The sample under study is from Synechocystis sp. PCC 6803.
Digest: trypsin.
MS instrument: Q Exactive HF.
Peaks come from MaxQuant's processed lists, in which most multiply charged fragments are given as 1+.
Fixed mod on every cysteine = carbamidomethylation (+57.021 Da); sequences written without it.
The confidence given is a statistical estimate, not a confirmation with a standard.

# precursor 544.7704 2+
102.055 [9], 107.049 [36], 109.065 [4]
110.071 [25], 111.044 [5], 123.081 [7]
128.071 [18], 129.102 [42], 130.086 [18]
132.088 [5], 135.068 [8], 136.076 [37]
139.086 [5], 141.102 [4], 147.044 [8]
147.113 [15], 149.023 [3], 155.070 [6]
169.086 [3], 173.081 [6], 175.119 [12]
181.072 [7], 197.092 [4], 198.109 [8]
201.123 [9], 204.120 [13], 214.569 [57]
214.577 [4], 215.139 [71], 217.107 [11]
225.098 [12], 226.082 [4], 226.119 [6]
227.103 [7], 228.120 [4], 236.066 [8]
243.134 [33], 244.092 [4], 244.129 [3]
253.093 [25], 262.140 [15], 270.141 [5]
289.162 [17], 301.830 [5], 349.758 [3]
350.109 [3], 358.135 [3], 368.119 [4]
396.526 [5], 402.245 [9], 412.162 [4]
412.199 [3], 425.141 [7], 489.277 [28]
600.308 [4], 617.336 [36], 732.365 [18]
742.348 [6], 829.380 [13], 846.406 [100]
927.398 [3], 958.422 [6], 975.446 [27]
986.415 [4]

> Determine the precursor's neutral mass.
1087.526 Da; that is (m/z − 1.00728) times 2.

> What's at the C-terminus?
Arginine, symbol R.

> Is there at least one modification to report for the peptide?
No modifications to list.

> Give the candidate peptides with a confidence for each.
LENDQSLNR 0.99

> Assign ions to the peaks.
102.055 immonium E
175.119 y1
201.123 SL internal
215.139 a2
226.082 EN-H2O internal
243.134 b2
244.092 EN internal
289.162 y2
358.135 NDQ internal
402.245 y3
489.277 y4
600.308 y5-NH3
617.336 y5
732.365 y6
829.380 y7-NH3
846.406 y7
958.422 y8-NH3
975.446 y8

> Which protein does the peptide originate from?
Sll1784 protein (sll1784, P73601), residues 241 to 249.